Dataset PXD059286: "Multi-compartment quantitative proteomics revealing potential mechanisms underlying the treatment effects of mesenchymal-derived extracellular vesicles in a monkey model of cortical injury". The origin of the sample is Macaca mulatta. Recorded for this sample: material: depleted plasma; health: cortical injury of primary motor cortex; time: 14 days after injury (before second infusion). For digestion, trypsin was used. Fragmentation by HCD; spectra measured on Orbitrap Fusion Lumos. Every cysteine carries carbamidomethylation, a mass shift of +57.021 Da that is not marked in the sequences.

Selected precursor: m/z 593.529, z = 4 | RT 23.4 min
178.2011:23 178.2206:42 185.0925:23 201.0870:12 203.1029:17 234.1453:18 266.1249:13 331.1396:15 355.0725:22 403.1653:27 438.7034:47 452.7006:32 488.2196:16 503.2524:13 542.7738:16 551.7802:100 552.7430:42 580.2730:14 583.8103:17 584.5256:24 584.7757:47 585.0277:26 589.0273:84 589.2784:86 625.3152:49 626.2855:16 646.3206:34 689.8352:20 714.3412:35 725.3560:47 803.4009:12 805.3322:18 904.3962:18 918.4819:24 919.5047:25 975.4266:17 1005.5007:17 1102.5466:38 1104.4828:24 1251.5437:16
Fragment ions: 234.1453 is y2, 646.3206 is y6, 1005.5007 is y10, 503.2524 is y10++, 1102.5466 is y11, 551.7802 is y11++, 625.3152 is y12++, 689.8352 is y13++, 725.3560 is y14++, 803.4009 is y16++, 714.3412 is y21+++, 542.7738 is y11-H2O++, 331.1396 is b6-H2O++, 805.3322 is b8-H2O, 403.1653 is b8-H2O++, 904.3962 is b9-H2O, 452.7006 is b9-H2O++, 975.4266 is b10-H2O, 488.2196 is b10-H2O++, 1104.4828 is b11-H2O, 552.7430 is b11-H2O++, 1251.5437 is b12-H2O, 203.1029 is a2, 589.0273 is p-H2O++++, 589.2784 is p-NH3++++, 185.0925 is int(PS), 201.0870 is int(AE)
Hits:
1. ETSSHHSGVAEFPSSGKTSSHSK: 90%
Explained intensity: 71%
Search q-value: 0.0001
Observed mass: 2370.087 Da
Residues whose order the peaks leave open: E1-T2, S3-S7, G8-V9, S14-K17, T18-H21, S22-K23